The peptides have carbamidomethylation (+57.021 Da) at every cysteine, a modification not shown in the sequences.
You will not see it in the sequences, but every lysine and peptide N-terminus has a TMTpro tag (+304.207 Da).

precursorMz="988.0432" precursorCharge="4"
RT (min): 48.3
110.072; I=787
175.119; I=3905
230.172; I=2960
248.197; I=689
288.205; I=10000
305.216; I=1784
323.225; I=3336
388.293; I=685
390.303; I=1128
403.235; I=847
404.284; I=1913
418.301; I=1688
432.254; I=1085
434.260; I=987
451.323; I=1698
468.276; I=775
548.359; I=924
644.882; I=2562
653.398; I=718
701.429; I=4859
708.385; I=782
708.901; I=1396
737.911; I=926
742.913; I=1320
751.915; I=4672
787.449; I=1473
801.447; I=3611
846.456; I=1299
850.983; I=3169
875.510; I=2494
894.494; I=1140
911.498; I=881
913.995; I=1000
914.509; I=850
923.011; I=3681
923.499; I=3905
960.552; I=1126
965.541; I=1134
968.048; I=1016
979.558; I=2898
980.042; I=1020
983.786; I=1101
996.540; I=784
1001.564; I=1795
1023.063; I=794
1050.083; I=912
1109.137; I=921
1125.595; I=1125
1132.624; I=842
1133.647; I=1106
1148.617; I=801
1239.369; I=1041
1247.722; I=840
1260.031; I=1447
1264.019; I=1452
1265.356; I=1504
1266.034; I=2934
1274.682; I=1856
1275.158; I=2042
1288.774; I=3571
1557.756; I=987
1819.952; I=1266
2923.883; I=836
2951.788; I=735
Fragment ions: y1 (175.119), y2 (288.205), y3 (403.235), y8 (1288.774), y8(2+) (644.882), y9(2+) (701.429), y15(2+) (996.540), b1 (434.260), b5(2+) (432.254), b6 (960.552), b8 (1148.617), b11(2+) (708.385), b12(2+) (751.915), b13(2+) (801.447), b14(2+) (850.983), b15(2+) (894.494), b16(2+) (923.011), b17(2+) (979.558), b18(2+) (1023.063), b23(2+) (1274.682), b5-NH3 (846.456), b12-H2O(2+) (742.913), b16-H2O(2+) (913.995), b16-NH3(2+) (914.509), b19-NH3(2+) (1050.083), parent-NH3(4+) (983.786), int(PNKIED) (1001.564), whole tag (305.216)
Hits:
- EVSSRPSTPGLSVVSGISATSEDIPNKIEDLR: confident
Mods: only the fixed ones
Formula: C157[13C]14H288N42[15N]4O59
Calculated monoisotopic mass: 3948.1301 Da
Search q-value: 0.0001
Protein: GTPase-activating protein and VPS9 domain-containing protein 1 (Gapvd1, Q6PAR5)
Measured neutral mass: 3948.144 Da
Residues the ladder does not order: V2-R5, S7-T8, P9-L11, A19-D23, P25-E29

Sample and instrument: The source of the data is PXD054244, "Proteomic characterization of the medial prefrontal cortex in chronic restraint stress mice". The sample under study is from Mus musculus. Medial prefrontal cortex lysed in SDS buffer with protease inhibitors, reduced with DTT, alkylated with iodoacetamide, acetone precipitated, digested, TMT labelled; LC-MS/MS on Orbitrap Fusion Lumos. Recorded for this sample: material: medial prefrontal cortex. Digestion protease: trypsin. Tandem mass spectra were obtained on Orbitrap Fusion Lumos.